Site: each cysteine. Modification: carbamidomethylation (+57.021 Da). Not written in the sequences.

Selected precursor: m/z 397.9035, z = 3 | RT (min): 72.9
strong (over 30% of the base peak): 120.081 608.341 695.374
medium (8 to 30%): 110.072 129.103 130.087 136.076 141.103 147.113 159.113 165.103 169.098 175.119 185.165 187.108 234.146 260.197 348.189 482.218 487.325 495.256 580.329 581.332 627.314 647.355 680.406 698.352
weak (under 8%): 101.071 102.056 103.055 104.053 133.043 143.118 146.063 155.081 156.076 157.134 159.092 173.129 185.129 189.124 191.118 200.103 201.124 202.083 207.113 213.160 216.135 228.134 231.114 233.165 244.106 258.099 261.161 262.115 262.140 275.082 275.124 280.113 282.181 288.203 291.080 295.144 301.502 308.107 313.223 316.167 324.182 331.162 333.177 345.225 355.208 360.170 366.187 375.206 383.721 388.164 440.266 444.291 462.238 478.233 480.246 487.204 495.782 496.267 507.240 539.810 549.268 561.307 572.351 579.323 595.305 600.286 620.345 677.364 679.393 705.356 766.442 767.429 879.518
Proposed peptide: LAQLGHQVGLR
Match confidence: 90%
Chemical formula: C52H90N18O14
Matched intensity: 10%
Cleavages seen: 10 of 10
Species: Gallus gallus
Order not fixed by the main ion series: none
Annotation: imm(Q) at 101.071, imm(H) at 110.072, a2 at 157.134, y1 at 175.119, b2 at 185.129, y2 at 288.203, y3 at 345.225, y6(2+) at 355.208, y7-17(2+) at 375.206, y7(2+) at 383.721, y8(2+) at 440.266, y4 at 444.291, y9-17(2+) at 495.782, y10(2+) at 539.810, y5 at 572.351, b6 at 620.345, y7 at 766.442, y8 at 879.518
Probably mixed in: HHPDLIFCR (3+, m/z 398.87): b2 at 275.124, y3 at 482.218, b4 at 487.204, y4 at 595.305, b5 at 600.286

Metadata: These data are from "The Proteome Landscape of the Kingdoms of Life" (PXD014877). For digestion, trypsin was used. Run on Q Exactive, fragmented with HCD.